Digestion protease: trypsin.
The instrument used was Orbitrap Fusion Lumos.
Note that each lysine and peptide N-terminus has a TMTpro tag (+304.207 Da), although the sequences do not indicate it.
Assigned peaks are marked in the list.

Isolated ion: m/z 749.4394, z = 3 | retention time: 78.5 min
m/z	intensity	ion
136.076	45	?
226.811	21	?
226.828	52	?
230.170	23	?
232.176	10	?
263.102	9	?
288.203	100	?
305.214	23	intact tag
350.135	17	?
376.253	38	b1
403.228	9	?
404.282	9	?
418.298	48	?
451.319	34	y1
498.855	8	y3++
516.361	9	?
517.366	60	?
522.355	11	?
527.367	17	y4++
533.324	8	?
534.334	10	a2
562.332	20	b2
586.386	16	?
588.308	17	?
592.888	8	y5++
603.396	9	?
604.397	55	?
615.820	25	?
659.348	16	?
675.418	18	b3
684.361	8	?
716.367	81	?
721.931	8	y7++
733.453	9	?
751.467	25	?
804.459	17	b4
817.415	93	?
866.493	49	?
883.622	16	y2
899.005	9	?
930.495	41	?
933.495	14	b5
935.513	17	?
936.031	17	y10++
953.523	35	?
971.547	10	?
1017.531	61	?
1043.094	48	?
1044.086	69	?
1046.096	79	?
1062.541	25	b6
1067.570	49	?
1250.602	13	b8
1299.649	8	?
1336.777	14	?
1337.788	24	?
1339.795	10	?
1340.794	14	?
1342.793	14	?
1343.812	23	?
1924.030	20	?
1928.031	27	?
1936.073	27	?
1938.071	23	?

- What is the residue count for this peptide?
  It has 11 residues.

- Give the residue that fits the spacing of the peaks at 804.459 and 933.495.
  A gap of 129.036 fits glutamate (E), residue mass 129.043.

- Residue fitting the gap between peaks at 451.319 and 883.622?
  Delta = 432.303; match: lysine (K) with a TMTpro tag (residue mass 432.302).

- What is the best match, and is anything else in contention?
  AWLEEEMGIKK
Conf.: 99%
Probably co-isolated: LVSFDSNYSLTGANADIR (3+, m/z 749.73): y2 288.203, y3 403.228, b2 517.366, y5 588.308, b3 604.397, y6 659.348, y7 716.367, b4 751.467, y8 817.415, b5 866.493, y9 930.495, b6 953.523, y10 1017.531, b7 1067.570